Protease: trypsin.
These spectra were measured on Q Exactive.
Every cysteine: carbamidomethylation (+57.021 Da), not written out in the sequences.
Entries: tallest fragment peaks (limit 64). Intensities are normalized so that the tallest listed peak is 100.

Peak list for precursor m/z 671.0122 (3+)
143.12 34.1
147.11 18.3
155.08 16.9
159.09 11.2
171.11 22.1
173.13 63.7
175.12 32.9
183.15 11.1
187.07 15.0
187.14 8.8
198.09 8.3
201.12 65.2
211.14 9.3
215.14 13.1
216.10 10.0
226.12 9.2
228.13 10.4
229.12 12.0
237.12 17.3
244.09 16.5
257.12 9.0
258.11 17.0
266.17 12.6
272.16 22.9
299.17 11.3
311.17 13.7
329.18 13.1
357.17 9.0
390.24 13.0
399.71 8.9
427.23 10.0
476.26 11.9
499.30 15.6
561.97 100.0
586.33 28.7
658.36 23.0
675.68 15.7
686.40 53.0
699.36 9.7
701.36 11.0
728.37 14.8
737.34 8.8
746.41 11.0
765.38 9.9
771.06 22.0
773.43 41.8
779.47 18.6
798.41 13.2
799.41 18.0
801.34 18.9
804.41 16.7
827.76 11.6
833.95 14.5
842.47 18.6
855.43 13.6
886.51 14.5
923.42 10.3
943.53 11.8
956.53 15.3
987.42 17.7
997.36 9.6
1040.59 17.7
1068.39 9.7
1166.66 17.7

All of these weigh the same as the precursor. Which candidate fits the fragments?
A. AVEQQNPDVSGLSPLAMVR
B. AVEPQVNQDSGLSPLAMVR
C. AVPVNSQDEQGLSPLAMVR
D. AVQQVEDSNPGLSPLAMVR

D (AVQQVEDSNPGLSPLAMVR). Ion matches (b and y): 7 for A, 7 for B, 7 for C and 10 for D.

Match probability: 0.99
Interpreted peaks:
143.12  a2
171.11  b2
175.12  y1
299.17  b3
357.17  internal QVE
427.23  b4
476.26  y4
686.40  y6
773.43  y7
886.51  y8
943.53  y9
1040.59  y10